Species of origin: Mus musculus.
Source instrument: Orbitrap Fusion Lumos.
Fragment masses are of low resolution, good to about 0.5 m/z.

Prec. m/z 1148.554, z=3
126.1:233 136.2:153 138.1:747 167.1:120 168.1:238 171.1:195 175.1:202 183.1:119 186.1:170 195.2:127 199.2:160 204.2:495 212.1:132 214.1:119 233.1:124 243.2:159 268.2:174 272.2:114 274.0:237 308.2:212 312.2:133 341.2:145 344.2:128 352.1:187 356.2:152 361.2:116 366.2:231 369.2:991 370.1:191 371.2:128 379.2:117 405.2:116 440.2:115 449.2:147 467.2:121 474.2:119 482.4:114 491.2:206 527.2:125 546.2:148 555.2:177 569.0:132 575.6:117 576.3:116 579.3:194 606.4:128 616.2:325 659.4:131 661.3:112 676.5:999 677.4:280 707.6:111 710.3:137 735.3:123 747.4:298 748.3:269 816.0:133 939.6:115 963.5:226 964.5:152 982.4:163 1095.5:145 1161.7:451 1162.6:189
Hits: unidentified
Precursor neutral mass: 3442.640 Da